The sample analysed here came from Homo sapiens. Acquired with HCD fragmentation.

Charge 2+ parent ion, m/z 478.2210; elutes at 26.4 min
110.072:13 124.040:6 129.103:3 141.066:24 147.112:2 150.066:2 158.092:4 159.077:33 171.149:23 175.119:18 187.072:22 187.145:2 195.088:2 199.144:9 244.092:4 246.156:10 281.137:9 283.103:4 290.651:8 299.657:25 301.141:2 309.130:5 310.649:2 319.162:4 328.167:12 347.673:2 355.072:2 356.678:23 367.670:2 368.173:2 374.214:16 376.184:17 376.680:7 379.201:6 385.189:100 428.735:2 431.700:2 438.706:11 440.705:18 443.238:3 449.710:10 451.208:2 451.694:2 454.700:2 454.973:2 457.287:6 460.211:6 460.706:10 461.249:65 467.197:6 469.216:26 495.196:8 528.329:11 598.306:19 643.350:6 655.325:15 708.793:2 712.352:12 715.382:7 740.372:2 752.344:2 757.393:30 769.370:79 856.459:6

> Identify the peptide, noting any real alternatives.
GEGGGHSQAR
Posterior probability: 99%

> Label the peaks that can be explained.
y(1)+ +R: 175.119
y(2)+ +A: 246.156
y(3)+ +Q: 374.214
y(4)+ +S: 461.249
y(5)+ +H: 598.306
y(5)++: 299.657
y(6)+ +G: 655.325
y(6)++: 328.167
y(7)+ +G: 712.352
y(7)++: 356.678
y(8)+ +G: 769.370
y(8)++: 385.189
y(9)++ +E: 449.710
b(2)+ +GE: 187.072
b(3)+ +G: 244.092
b(6)+ +GGH: 495.196
y(1)-NH3+: 158.092
y(4)-H2O+: 443.238
y(5)-H2O++: 290.651
y(6)-H2O++: 319.162
y(7)-H2O++: 347.673
y(8)-NH3+: 752.344
y(8)-H2O++: 376.184
y(9)-H2O++: 440.705
b(4)-H2O+: 283.103
a(2)+: 159.077
a(6)+: 467.197
p-H2O++: 469.216
GH internal: 195.088
GGGH internal: 309.130
imm H: 110.072

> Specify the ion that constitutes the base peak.
That peak, m/z 385.189, is y(8)++: the last 8 residues (GGGHSQAR), charge 2+.

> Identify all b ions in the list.
b2, b3 and b6.